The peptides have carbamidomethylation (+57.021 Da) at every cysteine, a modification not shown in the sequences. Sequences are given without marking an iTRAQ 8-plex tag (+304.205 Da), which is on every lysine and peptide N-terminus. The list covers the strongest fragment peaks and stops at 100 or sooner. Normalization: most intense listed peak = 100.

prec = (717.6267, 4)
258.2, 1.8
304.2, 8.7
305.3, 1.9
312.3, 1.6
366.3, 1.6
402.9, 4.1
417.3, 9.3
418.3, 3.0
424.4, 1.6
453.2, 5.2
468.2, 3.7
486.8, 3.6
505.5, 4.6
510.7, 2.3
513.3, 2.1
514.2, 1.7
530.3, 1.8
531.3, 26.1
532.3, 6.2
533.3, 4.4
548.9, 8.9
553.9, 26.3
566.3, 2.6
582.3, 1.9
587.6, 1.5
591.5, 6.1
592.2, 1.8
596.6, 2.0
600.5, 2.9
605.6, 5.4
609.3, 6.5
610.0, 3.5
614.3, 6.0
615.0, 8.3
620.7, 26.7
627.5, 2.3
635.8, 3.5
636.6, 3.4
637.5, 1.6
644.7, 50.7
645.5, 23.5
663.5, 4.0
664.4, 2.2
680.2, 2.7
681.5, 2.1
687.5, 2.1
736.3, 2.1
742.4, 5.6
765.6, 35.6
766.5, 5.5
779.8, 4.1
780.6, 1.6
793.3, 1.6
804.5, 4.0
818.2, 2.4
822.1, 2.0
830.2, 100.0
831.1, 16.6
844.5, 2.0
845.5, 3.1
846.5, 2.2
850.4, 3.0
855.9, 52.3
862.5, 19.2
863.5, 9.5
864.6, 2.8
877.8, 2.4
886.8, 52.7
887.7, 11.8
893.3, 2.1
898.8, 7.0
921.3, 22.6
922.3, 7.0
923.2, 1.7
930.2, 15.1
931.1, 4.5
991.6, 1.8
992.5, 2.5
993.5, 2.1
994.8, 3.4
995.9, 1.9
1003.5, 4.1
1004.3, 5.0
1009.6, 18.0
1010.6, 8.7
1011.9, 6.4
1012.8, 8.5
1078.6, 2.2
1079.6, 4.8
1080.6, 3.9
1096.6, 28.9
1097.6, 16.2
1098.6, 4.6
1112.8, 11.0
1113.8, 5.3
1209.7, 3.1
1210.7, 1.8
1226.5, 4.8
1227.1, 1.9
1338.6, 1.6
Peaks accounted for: y2 +ER 304.2 | y3 +L 417.3 | y4 +N 531.3 | y6 +W[+31.9898]L 862.5 | y7 +F 1009.6 | y8 +S 1096.6 | y8^2+ 548.9 | y9 +I 1209.7 | b4 804.5 | b6^2+ +PA 486.8 | b10^2+ 644.7 | b12^2+ +LQ 765.6 | b13^2+ +E 830.2 | b14^2+ +I 886.8 | b15^2+ +S 930.2 | b17^2+ +FW[+31.9898] 1112.8 | y4-H2O 513.3 | y6-H2O 844.5 | y6-NH3 845.5 | y7-NH3 992.5 | y8-H2O 1078.6 | y8-NH3 1079.6 | b15-H2O^2+ 921.3 | y4 iso1 532.3 | y6 iso1 863.5 | y7 iso1 1010.6 | y8-NH3 iso1 1080.6 | y8 iso1 1097.6 | y9 iso1 1210.7
Rank 1: LDRDPASGTALQEISFW[+31.9898]LNLER
Confidence in the match: 0.90
Calculated mass: 2866.4768 Da
Intensity explained: 56%
Precursor neutral mass: 2866.478 Da
Residues whose order the peaks leave open: L1-D4, P5-A6, S7-A10, L11-Q12, E21-R22

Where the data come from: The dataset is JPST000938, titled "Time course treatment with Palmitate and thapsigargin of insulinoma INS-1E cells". The sample was prepared from Rattus rattus. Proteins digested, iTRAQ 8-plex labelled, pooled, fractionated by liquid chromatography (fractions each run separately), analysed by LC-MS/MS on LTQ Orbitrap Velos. Sample conditions: material: INS-1E insulinoma cells; strain: INS-1E. Enzyme: trypsin. Fragmentation by CID; spectra measured on LTQ Orbitrap Velos. The fragment scans are low resolution (about ±0.5 m/z).